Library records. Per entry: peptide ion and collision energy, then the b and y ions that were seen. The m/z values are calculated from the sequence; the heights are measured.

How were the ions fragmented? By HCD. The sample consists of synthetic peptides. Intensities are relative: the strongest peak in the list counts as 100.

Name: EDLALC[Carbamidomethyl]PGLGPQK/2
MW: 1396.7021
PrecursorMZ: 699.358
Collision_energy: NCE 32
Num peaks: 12
147.113 16 y1
245.077 31 b2
358.161 28 b3
372.224 12 y3
429.198 15 b4
429.246 28 y4
542.330 9 y5
599.351 20 y6
696.404 100 y7
856.435 66 y8
969.519 36 y9
1040.556 18 y10

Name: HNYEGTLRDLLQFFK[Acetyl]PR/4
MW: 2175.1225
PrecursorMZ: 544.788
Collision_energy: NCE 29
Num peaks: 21
136.589 2 y2++
175.119 6 y1
221.642 2 y3++
252.109 17 b2
272.172 42 y2
295.176 12 y4++
368.711 8 y5++
415.172 6 b3
442.277 45 y3
543.752 39 b9++
589.346 86 y4
600.294 100 b10++
656.836 94 b11++
720.865 67 b12++
736.414 80 y5
788.454 2 y12++
794.399 12 b13++
816.965 1 y13++
864.473 10 y6
867.934 6 b14++
1312.664 2 b11

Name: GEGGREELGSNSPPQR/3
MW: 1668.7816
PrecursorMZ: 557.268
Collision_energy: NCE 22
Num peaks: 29
175.119 4 y1
187.071 15 b2
249.145 32 y4++
292.661 10 y5++
349.683 9 y6++
393.199 6 y7++
400.230 16 y3
414.696 12 b8++
421.709 8 y8++
443.207 8 b9++
478.251 4 y9++
486.723 17 b10++
497.283 100 y4
543.744 25 b11++
584.315 43 y5
587.260 68 b12++
635.787 5 b13++
698.358 22 y6
713.855 2 y13++
715.301 9 b7
742.366 55 y14++
748.342 3 b15++
785.390 6 y7
828.385 16 b8
842.411 12 y8
885.406 14 b9
972.438 12 b10
1086.481 7 b11
1173.513 9 b12

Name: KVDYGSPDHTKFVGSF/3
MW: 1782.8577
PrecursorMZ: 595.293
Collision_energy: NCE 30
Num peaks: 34
166.086 100 y1
228.171 11 b2
253.118 43 y2
310.140 11 y3
343.198 12 b3
409.208 5 y4
461.743 13 y8++
500.230 7 b9++
506.261 6 b4
519.256 4 y9++
550.754 5 b10++
556.277 4 y5
563.282 2 b5
567.783 14 y10++
611.299 4 y11++
614.801 7 b11++
639.809 7 y12++
650.314 11 b6
684.372 6 y6
688.336 10 b12++
721.341 11 y13++
737.870 8 b13++
747.367 1 b7
766.381 7 b14++
778.854 23 y14++
785.419 11 y7
809.897 12 b15++
828.389 13 y15++
862.394 11 b8
922.478 4 y8
999.453 2 b9
1037.505 1 y9
1100.501 2 b10
1134.558 5 y10

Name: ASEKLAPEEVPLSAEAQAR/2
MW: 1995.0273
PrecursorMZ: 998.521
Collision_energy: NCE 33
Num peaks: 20
175.119 2 y1
288.119 3 b3
416.214 11 b4
445.252 6 y4
529.298 33 b5
574.294 1 y5
600.335 48 b6
645.331 2 y6
697.388 1 b7
732.363 3 y7
854.965 4 y16++
942.500 38 y9
955.473 2 b9
1041.569 9 y10
1054.542 6 b10
1170.611 6 y11
1299.654 5 y12
1396.707 100 y13
1467.744 30 y14
1580.828 8 y15

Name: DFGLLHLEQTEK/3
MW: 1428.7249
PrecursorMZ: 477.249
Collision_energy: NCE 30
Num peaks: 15
147.113 11 y1
263.103 10 b2
276.155 4 y2
320.124 4 b3
377.203 5 y3
442.727 51 y7++
499.269 28 y8++
505.262 5 y4
555.811 8 y9++
584.322 100 y10++
634.304 15 y5
657.856 4 y11++
747.388 28 y6
884.447 20 y7
997.531 4 y8

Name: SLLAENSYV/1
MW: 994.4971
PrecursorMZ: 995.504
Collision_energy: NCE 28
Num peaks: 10
201.123 43 b2
281.150 24 y2
314.207 100 b3
385.245 70 b4
482.225 14 y4
514.287 41 b5
628.330 18 b6
715.362 65 b7
795.388 14 y7
878.425 26 b8

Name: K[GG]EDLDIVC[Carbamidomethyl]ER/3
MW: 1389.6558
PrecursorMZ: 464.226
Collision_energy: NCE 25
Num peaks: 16
175.119 4 y1
232.600 4 y3++
282.134 11 y4++
304.162 5 y2
338.676 2 y5++
358.167 3 b5++
372.188 4 b2
464.192 100 y3
487.215 6 b3
563.261 56 y4
600.299 11 b4
676.345 10 y5
715.326 54 b5
791.372 5 y6
828.410 35 b6
927.478 2 b7

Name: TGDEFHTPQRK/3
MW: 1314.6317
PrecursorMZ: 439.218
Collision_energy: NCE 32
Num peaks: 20
147.113 4 y1
159.076 24 b2
264.666 7 y4++
274.103 7 b3
303.214 2 y2
315.190 4 y5++
344.140 3 b6++
383.720 20 y6++
403.146 3 b4
431.272 3 y3
457.254 17 y7++
521.775 19 y8++
528.325 100 y4
550.214 1 b5
579.289 29 y9++
607.799 86 y10++
629.373 60 y5
687.273 15 b6
766.432 25 y6
913.500 5 y7

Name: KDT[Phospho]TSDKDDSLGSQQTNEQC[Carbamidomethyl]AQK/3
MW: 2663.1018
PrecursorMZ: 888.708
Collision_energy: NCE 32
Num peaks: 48
147.113 19 y1
244.129 35 b2
275.171 14 y2
346.208 22 y3
425.143 13 b3
486.190 3 b8++
489.719 2 y8++
506.239 38 y4
526.191 5 b4
543.703 9 b9++
553.748 5 y9++
587.219 7 b10++
617.778 5 y10++
634.298 30 y5
643.761 13 b11++
661.294 4 y11++
672.272 10 b12++
689.804 6 y12++
715.788 9 b13++
728.250 19 b6
746.346 9 y13++
763.340 30 y6
779.817 19 b14++
843.846 22 b15++
877.383 82 y7
894.370 6 b16++
951.392 5 b17++
968.937 6 y17++
971.372 6 b8
978.431 100 y8
1015.913 7 b18++
1069.966 7 y19++
1079.942 7 b19++
1086.399 10 b9
1106.490 54 y9
1120.490 16 y20++
1173.431 4 b10
1210.997 10 y21++
1234.548 18 y10
1259.505 6 b22++
1268.511 4 y22++
1286.515 11 b11
1321.580 13 y11
1343.536 10 b12
1378.602 36 y12
1430.568 5 b13
1558.627 3 b14
1578.718 4 y14

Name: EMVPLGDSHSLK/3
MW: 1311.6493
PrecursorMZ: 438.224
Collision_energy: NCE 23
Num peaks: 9
261.090 5 b2
286.164 1 y5++
372.188 4 y7++
428.730 4 y8++
477.256 100 y9++
526.790 10 y10++
571.320 2 y5
743.368 11 y7
856.452 4 y8

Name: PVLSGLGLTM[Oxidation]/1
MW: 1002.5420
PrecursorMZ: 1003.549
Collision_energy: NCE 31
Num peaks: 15
166.053 21 y1
197.128 58 b2
267.101 100 y2
310.213 44 b3
380.185 10 y3
397.245 28 b4
437.206 17 y4
454.266 59 b5
550.291 14 y5
567.350 32 b6
607.312 24 y6
624.372 57 b7
694.344 19 y7
737.456 26 b8
838.503 16 b9